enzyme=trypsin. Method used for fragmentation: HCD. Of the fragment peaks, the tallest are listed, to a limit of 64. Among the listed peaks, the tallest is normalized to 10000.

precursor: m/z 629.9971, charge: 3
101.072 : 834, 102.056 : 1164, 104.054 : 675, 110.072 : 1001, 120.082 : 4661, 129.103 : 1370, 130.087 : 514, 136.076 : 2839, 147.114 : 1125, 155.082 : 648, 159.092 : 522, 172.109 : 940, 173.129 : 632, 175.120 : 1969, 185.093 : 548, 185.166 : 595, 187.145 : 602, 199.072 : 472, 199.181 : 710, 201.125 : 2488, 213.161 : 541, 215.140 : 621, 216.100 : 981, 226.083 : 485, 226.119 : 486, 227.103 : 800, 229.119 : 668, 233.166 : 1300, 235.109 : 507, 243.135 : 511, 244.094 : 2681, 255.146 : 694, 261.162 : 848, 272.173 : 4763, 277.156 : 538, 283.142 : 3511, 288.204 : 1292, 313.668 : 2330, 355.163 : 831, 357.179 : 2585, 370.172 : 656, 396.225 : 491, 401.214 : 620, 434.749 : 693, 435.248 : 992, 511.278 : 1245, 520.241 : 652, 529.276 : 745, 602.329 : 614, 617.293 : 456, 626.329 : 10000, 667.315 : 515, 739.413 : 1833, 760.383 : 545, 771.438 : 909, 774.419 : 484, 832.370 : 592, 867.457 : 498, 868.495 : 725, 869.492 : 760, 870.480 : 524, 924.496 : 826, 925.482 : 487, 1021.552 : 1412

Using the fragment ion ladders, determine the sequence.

Given a precursor m/z of 629.9971 and a charge of 3+, the neutral mass equals 1886.969 Da.

y ions, from the C-terminus, starting at water plus a proton (19.018):
y1 175.120: +156.102 = R
y2 272.173: +97.053 = P
y3 401.214: +129.041 = E
y4 529.276: +128.062 = Q
y5 626.329: +97.053 = P
y6 739.413: +113.084 = L/I
y8 924.496: +185.083 = perhaps A + N, or G + Q (order unknown)
y9 1021.552: +97.056 = P
Delta (MH+ - last y): 866.42 = residues left unassigned

b series, N-terminal end first, starting from the mass of a proton (1.007):
b2 244.094: +243.087 = perhaps D + Q, or E + N, or G + W (order unknown)
b3 357.179: +113.085 = L/I
b4 520.241: +163.062 = Y
b5 667.315: +147.074 = F

Given the precursor mass, the b ion at 667.315 and the y ion at 1021.552 break bonds that are 200.12 apart: perhaps L/I + S, or T + V (order unknown)

From these steps alone: [243.087]LYF[200.12]P[185.083]LPQEPR. Leu and Ile weigh the same, so both are written L.

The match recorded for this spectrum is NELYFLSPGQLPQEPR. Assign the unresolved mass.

- NE: calculated 243.086, observed 243.087
- LS: calculated 200.116, observed 200.12
- GQ: calculated 185.080, observed 185.083
Total: 1886.953 Da calculated, 1886.969 Da from the precursor.

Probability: 99%
Interpreted peaks: y1 = 175.12; y2 = 272.17; y3 = 401.21; y4 = 529.28; y5 = 626.33; y5 2+ = 313.67; y6 = 739.41; y8 = 924.50; y9 = 1021.55; y9 2+ = 511.28; b2 = 244.09; b3 = 357.18; b4 = 520.24; b5 = 667.32; y2-NH3 = 255.15; y11-H2O 2+ = 602.33; b2-H2O = 226.08; a2 = 216.10; PG internal = 155.08; LS-CO internal = 173.13; SP internal = 185.09; LS internal = 201.13; EL-CO internal = 215.14; PQ internal = 226.12; EP internal = 227.10; FL-CO internal = 233.17; EL internal = 243.14; FL internal = 261.16; LY internal = 277.16; PGQ internal = 283.14; PQE internal = 355.16; SPGQ internal = 370.17; PGQL internal = 396.23; imm(Q) = 101.07; imm(E) = 102.06; imm(F) = 120.08; imm(Y) = 136.08